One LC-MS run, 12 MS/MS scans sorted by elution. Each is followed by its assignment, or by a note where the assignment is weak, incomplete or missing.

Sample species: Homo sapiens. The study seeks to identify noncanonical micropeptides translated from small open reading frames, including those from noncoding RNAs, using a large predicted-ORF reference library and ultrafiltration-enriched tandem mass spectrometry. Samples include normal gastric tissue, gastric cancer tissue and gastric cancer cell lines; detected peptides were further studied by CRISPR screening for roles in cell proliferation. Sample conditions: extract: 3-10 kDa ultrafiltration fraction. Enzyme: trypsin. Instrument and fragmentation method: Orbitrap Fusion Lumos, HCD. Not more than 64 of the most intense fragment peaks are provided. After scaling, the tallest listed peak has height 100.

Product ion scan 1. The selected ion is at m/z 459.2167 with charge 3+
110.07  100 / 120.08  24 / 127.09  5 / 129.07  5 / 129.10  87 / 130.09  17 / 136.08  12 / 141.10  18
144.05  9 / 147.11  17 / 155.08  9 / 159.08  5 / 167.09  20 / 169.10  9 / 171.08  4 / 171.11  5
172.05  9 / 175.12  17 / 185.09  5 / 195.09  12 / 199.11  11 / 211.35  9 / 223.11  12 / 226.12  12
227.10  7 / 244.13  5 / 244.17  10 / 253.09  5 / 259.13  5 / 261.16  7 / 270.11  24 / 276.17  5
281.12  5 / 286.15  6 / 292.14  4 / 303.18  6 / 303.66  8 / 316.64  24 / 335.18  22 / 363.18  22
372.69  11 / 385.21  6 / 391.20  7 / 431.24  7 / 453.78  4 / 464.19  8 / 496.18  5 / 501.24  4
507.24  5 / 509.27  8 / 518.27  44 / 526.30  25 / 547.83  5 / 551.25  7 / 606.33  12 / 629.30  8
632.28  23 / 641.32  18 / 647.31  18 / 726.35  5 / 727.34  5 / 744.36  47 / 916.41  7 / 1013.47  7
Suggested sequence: [Delta:H(2)C(2)]-AAGHPGDPESQQR
Estimated confidence: 85%
Bonds covered: 11 of 12
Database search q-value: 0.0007
Fragment annotation: y(1) 175.12, y(2) 303.18, y(3) 431.24, y(4) 518.27, y(5) 647.31, y(6) 744.36, y(6)(2+) 372.69, y(8) 916.41, y(9) 1013.47, y(9)(2+) 507.24, b(2) 169.10, b(3) 226.12, b(4) 363.18, b(6)(2+) 259.13, b(7) 632.28, b(7)(2+) 316.64, y(2)-17 286.15, y(4)-17 501.24, y(5)-18 629.30, y(6)-18 726.35, y(6)-17 727.34, a(2) 141.10, a(4) 335.18, PG-28 internal 127.09, AG internal 129.07, PG internal 155.08, GH-28 internal 167.09, GH internal 195.09, PE-28 internal 199.11, PE internal 227.10, PGD internal 270.11, GHP internal 292.14, immonium H 110.07

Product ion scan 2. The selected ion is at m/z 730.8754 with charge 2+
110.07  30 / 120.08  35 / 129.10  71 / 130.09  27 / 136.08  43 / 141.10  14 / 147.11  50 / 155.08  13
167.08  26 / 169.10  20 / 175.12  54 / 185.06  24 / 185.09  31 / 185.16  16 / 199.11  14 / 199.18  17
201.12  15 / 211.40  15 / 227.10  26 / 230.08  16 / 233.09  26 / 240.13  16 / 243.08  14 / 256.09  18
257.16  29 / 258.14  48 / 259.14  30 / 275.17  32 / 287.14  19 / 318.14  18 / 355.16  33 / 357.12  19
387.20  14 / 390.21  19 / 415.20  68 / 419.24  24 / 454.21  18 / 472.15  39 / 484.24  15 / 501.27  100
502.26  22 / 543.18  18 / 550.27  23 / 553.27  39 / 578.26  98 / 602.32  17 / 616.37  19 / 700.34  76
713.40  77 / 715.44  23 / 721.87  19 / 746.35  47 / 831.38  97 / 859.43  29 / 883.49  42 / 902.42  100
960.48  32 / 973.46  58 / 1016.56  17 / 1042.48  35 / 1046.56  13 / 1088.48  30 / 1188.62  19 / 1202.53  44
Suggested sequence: [Delta:H(2)C(2)]-PYQYPALTPEQK
Estimated confidence: 90%
Bonds covered: 8 of 11
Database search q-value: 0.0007
Fragment annotation: y(1) 147.11, y(2) 275.17, y(4) 501.27, y(5) 602.32, y(8) 883.49, y(9) 1046.56, b(2) 287.14, b(3) 415.20, b(4) 578.26, b(6) 746.35, b(7) 859.43, b(8) 960.48, y(1)-18 129.10, y(1)-17 130.09, y(2)-18 257.16, y(2)-17 258.14, y(4)-17 484.24, a(2) 259.14, a(3) 387.20, a(4) 550.27, precursor-18(2+) 721.87, PEQ internal 355.16, immonium Y 136.08

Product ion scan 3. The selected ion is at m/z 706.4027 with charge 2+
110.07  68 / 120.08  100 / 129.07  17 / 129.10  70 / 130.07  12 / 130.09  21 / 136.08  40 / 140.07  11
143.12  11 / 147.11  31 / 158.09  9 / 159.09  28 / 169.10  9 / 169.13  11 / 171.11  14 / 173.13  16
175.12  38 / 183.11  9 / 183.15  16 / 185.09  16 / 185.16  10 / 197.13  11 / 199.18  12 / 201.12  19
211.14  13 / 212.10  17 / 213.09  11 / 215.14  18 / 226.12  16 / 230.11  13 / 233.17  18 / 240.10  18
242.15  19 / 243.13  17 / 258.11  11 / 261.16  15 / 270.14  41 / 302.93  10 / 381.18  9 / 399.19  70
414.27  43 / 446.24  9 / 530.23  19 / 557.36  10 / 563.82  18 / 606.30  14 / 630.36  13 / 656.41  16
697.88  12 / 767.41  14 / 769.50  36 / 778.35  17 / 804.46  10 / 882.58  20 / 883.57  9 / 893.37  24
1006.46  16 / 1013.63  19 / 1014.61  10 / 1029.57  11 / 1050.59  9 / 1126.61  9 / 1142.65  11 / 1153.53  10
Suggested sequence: [Formyl]-QLEMILNKPGLK
Estimated confidence: 90%
Formula: C63H110N16O18S
Bonds covered: 7 of 11
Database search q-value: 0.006
Fragment annotation: y(1) 147.11, y(4) 414.27, y(6) 656.41, y(7) 769.50, y(8) 882.58, y(9) 1013.63, y(10) 1142.65, b(2) 270.14, b(3) 399.19, b(4) 530.23, y(1)-18 129.10, y(1)-17 130.09, b(3)-18 381.18, a(1) 129.07, a(2) 242.15

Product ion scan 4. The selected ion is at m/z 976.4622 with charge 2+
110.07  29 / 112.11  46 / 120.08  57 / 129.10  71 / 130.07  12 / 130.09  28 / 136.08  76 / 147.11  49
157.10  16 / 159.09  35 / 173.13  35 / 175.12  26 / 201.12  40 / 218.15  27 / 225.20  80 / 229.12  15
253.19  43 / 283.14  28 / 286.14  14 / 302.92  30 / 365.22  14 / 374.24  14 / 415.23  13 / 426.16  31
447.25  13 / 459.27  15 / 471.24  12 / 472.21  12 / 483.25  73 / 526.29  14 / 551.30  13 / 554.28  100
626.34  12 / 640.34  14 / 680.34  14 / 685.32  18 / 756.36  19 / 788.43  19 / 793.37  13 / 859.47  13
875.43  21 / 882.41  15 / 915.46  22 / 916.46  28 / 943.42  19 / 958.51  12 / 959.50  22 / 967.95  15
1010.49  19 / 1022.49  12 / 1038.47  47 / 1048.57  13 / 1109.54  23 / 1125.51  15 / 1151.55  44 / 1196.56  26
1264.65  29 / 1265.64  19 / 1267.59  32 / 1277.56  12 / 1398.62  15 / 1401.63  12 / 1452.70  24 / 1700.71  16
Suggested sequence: [Delta:H(2)C(2)]-LLDDAMAADKSDEWFAK
Estimated confidence: 90%
Bonds covered: 13 of 16
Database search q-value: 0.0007
Fragment annotation: y(1) 147.11, y(2) 218.15, y(3) 365.22, y(4) 551.30, y(5) 680.34, y(7) 882.41, y(8) 1010.49, y(9) 1125.51, y(10) 1196.56, y(11) 1267.59, y(12) 1398.62, b(2) 253.19, b(4) 483.25, b(5) 554.28, b(6) 685.32, b(7) 756.36, b(13) 1401.63, y(1)-18 129.10, y(1)-17 130.09, y(2)-17 201.12, a(1) 112.11, a(2) 225.20, a(5) 526.29, precursor-17(2+) 967.95, LD internal 229.12, immonium F 120.08, immonium W 159.09

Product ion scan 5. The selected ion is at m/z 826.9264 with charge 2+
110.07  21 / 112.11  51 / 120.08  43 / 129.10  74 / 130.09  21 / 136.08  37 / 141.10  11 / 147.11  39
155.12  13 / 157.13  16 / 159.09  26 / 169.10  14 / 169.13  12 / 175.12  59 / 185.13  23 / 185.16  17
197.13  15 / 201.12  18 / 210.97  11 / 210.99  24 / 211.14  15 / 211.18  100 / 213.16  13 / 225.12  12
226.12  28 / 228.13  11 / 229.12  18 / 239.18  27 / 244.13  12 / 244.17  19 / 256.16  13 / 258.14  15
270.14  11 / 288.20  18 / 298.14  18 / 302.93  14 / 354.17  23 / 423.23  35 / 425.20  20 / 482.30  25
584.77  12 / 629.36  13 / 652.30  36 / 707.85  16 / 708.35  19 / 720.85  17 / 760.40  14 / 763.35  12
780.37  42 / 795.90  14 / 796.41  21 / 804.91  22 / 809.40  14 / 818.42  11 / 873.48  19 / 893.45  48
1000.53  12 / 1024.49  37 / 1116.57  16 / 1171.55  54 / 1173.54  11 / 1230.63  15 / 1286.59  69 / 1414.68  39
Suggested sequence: [Delta:H(2)C(2)]-VIKDFMIQGGDFTR
Estimated confidence: 70%
Fragment annotation: y(1) 175.12, y(3) 423.23, y(6) 652.30, y(7) 780.37, y(8) 893.45, y(9) 1024.49, y(10) 1171.55, y(11) 1286.59, y(12) 1414.68, y(12)(2+) 707.85, b(2) 239.18, b(4) 482.30, b(5) 629.36, b(6) 760.40, b(11) 1230.63, a(2) 211.18, precursor-17(2+) 818.42, KD internal 244.13, immonium F 120.08, y(12)(2+) isotope 708.35

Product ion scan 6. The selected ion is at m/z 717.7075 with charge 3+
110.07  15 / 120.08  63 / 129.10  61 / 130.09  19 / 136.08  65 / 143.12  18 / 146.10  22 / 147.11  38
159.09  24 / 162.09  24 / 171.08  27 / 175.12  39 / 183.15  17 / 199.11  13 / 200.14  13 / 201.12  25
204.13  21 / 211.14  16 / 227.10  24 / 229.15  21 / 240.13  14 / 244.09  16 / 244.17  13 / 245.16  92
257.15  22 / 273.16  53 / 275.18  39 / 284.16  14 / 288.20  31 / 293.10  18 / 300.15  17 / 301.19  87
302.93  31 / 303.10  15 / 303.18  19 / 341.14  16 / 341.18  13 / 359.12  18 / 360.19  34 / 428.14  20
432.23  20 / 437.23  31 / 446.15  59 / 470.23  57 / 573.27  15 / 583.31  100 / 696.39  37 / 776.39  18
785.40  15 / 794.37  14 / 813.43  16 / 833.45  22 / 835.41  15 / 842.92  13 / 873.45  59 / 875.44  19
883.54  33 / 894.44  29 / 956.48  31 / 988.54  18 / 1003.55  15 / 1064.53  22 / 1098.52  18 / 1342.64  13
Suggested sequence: [Delta:H(2)C(2)]-SGLGELILPENEPGSSIMPGK
Estimated confidence: 85%
Bonds covered: 14 of 20
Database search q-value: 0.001
Fragment annotation: y(1) 147.11, y(2) 204.13, y(3) 301.19, y(4) 432.23, y(5)(2+) 273.16, y(7)(2+) 360.19, y(8) 776.39, y(9) 873.45, y(9)(2+) 437.23, y(13) 1342.64, b(2) 171.08, b(3) 284.16, b(4) 341.18, b(6) 583.31, b(7) 696.39, y(1)-18 129.10, y(1)-17 130.09, y(11)-18 1098.52, LGE internal 300.15, PEN internal 341.14, PGSSIM internal 573.27

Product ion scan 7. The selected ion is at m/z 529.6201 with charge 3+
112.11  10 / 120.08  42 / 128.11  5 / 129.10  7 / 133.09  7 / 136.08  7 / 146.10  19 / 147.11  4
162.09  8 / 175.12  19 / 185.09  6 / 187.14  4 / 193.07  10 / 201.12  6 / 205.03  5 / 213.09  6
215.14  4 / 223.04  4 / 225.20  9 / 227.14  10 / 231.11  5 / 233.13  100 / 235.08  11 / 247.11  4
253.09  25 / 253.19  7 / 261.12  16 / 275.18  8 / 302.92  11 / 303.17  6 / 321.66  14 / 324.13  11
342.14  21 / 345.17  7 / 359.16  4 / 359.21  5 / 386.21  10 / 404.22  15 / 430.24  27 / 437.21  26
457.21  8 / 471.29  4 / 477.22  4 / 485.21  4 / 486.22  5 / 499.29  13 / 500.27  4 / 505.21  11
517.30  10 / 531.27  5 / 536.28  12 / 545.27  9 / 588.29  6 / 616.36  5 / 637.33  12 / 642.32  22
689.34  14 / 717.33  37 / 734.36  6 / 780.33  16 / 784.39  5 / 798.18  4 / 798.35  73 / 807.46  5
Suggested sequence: [Delta:H(2)C(2)]-LYTLVLTDPDAPSR
Estimated confidence: 85%
Bonds covered: 9 of 13
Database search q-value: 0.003
Fragment annotation: y(1) 175.12, y(3) 359.21, y(4) 430.24, y(5) 545.27, y(6) 642.32, y(6)(2+) 321.66, b(2) 303.17, b(3) 404.22, b(4) 517.30, b(5) 616.36, b(3)-18 386.21, b(4)-18 499.29, a(1) 112.11, a(2) 275.18, immonium Y 136.08

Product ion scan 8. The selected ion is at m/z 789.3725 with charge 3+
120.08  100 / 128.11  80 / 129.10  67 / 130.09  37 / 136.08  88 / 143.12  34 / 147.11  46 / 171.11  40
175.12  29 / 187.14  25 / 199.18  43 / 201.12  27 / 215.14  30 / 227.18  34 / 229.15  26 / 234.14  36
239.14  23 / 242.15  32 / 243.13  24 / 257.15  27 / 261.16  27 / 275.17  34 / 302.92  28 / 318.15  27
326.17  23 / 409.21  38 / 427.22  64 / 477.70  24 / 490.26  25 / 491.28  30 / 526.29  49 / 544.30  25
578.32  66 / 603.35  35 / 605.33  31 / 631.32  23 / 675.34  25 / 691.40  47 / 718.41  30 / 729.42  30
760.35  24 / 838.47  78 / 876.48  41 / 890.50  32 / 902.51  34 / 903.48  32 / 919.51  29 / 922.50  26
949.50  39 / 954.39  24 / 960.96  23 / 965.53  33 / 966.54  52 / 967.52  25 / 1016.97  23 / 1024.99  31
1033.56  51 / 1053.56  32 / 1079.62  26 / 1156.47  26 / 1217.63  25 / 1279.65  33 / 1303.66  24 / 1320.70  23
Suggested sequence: VAM[Oxidation]QDATAQMAMLQFISSGLSK + a sodium ion in place of a proton (+21.982 Da) (site open)
Estimated confidence: 90%
Fragment annotation: y(1) 147.11, y(2) 234.14, y(5) 491.28, y(6) 578.32, y(7) 691.40, y(8) 838.47, y(9) 966.54, y(10) 1079.62, y(18)(2+) 960.96, y(19)(2+) 1024.99, b(2) 171.11, b(3) 318.15, b(9) 954.39, b(11) 1156.47, y(1)-18 129.10, y(1)-17 130.09, y(9)-17 949.50, a(2) 143.12, immonium F 120.08

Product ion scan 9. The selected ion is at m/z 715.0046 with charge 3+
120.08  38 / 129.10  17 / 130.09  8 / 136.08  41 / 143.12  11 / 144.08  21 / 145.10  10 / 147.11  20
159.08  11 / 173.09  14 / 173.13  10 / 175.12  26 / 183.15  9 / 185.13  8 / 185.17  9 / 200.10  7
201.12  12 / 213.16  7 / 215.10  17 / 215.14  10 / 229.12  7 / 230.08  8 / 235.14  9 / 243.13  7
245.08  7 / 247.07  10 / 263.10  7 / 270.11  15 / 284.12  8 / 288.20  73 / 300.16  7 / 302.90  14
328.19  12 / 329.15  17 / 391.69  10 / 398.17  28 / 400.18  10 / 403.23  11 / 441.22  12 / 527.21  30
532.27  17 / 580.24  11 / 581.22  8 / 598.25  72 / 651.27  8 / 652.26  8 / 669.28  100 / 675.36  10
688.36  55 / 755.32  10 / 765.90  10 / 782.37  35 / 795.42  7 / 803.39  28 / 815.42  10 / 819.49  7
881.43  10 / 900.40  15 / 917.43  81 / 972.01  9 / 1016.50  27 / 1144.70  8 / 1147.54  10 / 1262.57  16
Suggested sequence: [Delta:H(2)C(2)]-DQQEAALVDMVNDGVEDLR
Estimated confidence: 80%
Fragment annotation: y(1) 175.12, y(2) 288.20, y(3) 403.23, y(4) 532.27, y(6) 688.36, y(7) 803.39, y(8) 917.43, y(9) 1016.50, y(10) 1147.54, y(11) 1262.57, b(2) 270.11, b(3) 398.17, b(4) 527.21, b(5) 598.25, b(6) 669.28, b(7) 782.37, b(8) 881.43, y(8)-17 900.40, b(5)-18 580.24, b(5)-17 581.22, b(6)-18 651.27, b(6)-17 652.26, AL internal 185.13, LV-28 internal 185.17, VE-28 internal 201.12, LV internal 213.16, VD internal 215.10, VE internal 229.12, ND internal 230.08, ED internal 245.08, DM internal 247.07, LVD internal 328.19, QEA internal 329.15, QEAA internal 400.18

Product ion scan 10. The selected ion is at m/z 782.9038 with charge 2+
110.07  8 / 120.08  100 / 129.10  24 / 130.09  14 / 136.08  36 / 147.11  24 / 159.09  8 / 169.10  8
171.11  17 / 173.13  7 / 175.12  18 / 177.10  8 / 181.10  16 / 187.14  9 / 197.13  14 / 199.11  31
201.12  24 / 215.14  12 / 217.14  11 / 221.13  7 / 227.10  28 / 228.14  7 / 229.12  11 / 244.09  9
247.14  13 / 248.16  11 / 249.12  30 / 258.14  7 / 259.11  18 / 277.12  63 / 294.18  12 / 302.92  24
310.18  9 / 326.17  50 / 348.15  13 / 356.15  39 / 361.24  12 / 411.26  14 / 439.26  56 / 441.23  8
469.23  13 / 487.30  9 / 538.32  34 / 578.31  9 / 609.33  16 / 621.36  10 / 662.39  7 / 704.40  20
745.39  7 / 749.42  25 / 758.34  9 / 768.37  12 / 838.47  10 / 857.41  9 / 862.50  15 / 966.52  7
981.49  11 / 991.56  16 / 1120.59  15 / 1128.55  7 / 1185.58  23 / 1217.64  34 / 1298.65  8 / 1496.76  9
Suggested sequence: [Formyl]-TFAPEEISAMVLTK
Estimated confidence: 60%
Runners-up: T[Formyl]FAPEEISAMVLTK (prob. 25%)
Fragment annotation, taking the likeliest candidate: y(1) 147.11, y(2) 248.16, y(3) 361.24, y(6) 662.39, y(7) 749.42, y(8) 862.50, y(9) 991.56, y(10) 1120.59, y(11) 1217.64, y(11)(2+) 609.33, b(2) 277.12, b(3) 348.15, y(1)-18 129.10, y(1)-17 130.09, b(2)-18 259.11, a(2) 249.12, PEE internal 356.15, PEEI internal 469.23, immonium F 120.08

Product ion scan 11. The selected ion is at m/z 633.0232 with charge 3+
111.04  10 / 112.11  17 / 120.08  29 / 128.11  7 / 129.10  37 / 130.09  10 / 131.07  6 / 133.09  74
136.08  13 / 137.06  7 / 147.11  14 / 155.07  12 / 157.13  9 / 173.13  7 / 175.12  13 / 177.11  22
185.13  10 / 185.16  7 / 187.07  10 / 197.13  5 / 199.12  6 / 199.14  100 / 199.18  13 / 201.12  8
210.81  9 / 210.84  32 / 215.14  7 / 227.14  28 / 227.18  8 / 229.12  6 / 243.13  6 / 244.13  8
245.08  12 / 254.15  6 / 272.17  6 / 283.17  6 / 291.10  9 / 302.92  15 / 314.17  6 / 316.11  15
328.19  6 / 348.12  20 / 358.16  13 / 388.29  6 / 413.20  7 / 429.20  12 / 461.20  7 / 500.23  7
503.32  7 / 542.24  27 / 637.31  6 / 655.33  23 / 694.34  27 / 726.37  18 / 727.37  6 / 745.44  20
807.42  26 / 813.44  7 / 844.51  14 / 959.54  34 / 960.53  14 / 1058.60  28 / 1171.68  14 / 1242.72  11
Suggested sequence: [Delta:H(2)C(2)]-SLADELALVDVLEDKLK
Estimated confidence: 85%
Bonds covered: 12 of 16
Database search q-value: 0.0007
Fragment annotation: y(1) 147.11, y(3) 388.29, y(4) 503.32, y(6) 745.44, y(7) 844.51, y(8) 959.54, y(9) 1058.60, y(10) 1171.68, y(11) 1242.72, b(2) 227.14, b(4) 413.20, b(5) 542.24, b(6) 655.33, b(7) 726.37, y(1)-18 129.10, y(1)-17 130.09, b(6)-18 637.31, a(2) 199.14, ELA internal 314.17, ADE internal 316.11, LVD internal 328.19, DEL internal 358.16, LADE internal 429.20

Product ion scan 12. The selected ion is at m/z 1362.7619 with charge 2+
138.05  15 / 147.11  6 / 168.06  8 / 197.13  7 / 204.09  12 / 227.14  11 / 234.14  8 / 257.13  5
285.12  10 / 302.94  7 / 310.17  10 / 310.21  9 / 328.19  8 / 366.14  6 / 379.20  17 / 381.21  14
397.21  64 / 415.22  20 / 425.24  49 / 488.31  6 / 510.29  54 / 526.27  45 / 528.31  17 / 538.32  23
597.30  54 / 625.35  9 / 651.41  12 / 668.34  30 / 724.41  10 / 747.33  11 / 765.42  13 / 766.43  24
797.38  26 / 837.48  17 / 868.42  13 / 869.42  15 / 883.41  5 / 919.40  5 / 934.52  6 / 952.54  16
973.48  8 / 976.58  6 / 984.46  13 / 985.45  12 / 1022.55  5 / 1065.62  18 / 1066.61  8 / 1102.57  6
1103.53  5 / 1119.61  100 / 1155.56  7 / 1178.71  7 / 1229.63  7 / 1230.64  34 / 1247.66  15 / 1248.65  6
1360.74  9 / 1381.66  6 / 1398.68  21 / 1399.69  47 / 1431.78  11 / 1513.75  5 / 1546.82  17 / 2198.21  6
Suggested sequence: [Delta:H(2)C(2)]-ISTSLPVLDLIDAIQPGSINYDLLK
Estimated confidence: 90%
Bonds covered: 17 of 24
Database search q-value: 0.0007
Fragment annotation: y(1) 147.11, y(4) 488.31, y(6) 765.42, y(9) 1022.55, y(10) 1119.61, y(11) 1247.66, y(12) 1360.74, y(13) 1431.78, y(14) 1546.82, b(2) 227.14, b(3) 328.19, b(4) 415.22, b(5) 528.31, b(6) 625.35, b(7) 724.41, b(9) 952.54, b(10) 1065.62, b(11) 1178.71, y(10)-17 1102.57, y(11)-18 1229.63, y(11)-17 1230.64, b(3)-18 310.17, b(4)-18 397.21, b(5)-18 510.29, b(9)-18 934.52, PV internal 197.13, LPV internal 310.21, PVLD internal 425.24, PVLDL internal 538.32, PVLDLI internal 651.41